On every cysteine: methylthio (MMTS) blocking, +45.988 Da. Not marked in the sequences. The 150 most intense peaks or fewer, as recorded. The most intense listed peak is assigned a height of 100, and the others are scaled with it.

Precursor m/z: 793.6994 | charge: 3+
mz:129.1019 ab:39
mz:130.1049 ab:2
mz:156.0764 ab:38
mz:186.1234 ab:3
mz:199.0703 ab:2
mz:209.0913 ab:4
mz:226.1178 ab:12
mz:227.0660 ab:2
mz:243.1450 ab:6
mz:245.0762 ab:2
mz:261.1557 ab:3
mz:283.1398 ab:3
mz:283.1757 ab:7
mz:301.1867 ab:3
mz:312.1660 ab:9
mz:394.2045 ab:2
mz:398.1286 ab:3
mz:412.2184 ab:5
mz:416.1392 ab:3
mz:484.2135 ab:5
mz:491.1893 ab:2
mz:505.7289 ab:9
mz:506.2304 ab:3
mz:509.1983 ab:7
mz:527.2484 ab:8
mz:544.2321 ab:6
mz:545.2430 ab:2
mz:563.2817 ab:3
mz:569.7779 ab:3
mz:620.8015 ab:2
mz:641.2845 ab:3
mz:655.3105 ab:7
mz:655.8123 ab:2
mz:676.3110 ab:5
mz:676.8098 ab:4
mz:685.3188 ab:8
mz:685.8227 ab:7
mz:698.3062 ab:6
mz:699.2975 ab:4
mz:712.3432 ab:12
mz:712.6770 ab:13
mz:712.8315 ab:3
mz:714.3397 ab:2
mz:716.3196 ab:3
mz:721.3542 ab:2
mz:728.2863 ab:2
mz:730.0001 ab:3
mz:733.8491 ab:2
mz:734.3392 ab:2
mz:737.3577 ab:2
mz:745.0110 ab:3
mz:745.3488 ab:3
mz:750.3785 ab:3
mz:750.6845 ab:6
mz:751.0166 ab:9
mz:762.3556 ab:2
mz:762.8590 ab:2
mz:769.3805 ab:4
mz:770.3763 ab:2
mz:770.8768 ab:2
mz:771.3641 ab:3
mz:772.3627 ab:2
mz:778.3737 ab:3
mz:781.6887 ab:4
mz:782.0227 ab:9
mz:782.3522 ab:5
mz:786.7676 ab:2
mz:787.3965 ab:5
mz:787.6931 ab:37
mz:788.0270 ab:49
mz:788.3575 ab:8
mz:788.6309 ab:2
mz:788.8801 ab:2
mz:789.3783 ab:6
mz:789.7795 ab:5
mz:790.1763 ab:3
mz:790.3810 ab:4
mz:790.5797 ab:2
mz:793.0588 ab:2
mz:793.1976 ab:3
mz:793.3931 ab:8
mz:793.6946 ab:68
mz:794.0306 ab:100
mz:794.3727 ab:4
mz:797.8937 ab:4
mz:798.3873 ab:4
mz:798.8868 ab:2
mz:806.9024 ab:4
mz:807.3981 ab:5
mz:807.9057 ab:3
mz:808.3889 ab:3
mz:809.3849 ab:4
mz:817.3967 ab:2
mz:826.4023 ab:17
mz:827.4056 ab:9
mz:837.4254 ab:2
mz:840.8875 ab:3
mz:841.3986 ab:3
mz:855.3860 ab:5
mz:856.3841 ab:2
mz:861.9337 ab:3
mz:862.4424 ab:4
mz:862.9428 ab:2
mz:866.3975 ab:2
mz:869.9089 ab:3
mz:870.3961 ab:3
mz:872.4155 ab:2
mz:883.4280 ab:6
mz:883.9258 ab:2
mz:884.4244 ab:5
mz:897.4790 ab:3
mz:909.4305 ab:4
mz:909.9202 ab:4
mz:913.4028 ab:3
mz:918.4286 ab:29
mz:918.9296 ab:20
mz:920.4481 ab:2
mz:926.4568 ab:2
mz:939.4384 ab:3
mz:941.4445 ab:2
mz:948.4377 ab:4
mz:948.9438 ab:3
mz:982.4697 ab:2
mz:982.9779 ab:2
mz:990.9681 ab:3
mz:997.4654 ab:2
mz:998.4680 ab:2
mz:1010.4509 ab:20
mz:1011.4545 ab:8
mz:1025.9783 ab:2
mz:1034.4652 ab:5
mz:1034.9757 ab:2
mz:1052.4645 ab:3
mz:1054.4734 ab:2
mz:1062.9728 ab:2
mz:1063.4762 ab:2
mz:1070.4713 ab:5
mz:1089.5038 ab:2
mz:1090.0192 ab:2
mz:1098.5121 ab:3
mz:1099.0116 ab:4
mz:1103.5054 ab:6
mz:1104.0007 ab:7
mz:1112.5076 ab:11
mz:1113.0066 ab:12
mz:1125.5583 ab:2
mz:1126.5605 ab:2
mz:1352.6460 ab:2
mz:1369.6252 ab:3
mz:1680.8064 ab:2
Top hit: EDGNKPGKEDGNKPGKEDGN[Deamidated]GVH
How sure: firm
Close rivals: n/a
Chemical formula: C96H151N31O40 | Monoisotopic mass: 2378.0735 Da | Mass error: +1.2 ppm | Bonds covered: 18 of 22 | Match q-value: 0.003 | Protein: Immunoglobulin G-binding protein A (spa, P38507) | Taxon: Staphylococcus aureus | Observed mass: 2378.076 Da
Identified fragments:
y1: 156.0764
int GK: 186.1234
b2-H2O: 227.0660
int NK: 243.1450
b2: 245.0762
int KPG: 283.1757
y3: 312.1660
b4-H2O: 398.1286
int PGKE: 412.2184
b4: 416.1392
y5: 484.2135
y10++: 505.7289
y10++ isotope: 506.2304
int PGKED: 527.2484
b5: 544.2321
y11++: 569.7779
b6: 641.2845
y13++: 655.3105
y13++ isotope: 655.8123
b13-H2O++: 676.3110
b13-H2O++ isotope: 676.8098
b13++: 685.3188
b13++ isotope: 685.8227
b7: 698.3062
y21+++: 712.3432
y21+++ isotope: 712.6770
y14++: 712.8315
y7: 728.2863
b14++: 733.8491
y22+++: 750.6845
y22+++ isotope: 751.0166
b15++: 762.3556
b15++ isotope: 762.8590
precursor-H2O+++: 787.6931
precursor-H2O+++ isotope: 788.0270
precursor-H2O+++ 2nd isotope: 788.3575
precursor+++: 793.6946
precursor+++ isotope: 794.0306
b8-H2O: 808.3889
b8-NH3: 809.3849
b16-H2O++: 817.3967
b8: 826.4023
b8 isotope: 827.4056
y17++: 869.9089
y18-H2O++: 909.4305
y18-NH3++: 909.9202
y9: 913.4028
y18++: 918.4286
y18++ isotope: 918.9296
b18-H2O++: 939.4384
b18++: 948.4377
b18++ isotope: 948.9438
y19++: 982.4697
y19++ isotope: 982.9779
y10: 1010.4509
y10 isotope: 1011.4545
b20++: 1034.4652
b20++ isotope: 1034.9757
b10-H2O: 1052.4645
b21-NH3++: 1054.4734
b21++: 1062.9728
b21++ isotope: 1063.4762
b10: 1070.4713
b22-H2O++: 1103.5054
b22-H2O++ isotope: 1104.0007
b22++: 1112.5076
b22++ isotope: 1113.0066
b13: 1369.6252

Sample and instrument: Digestion enzyme: trypsin. Dissociation method: HCD.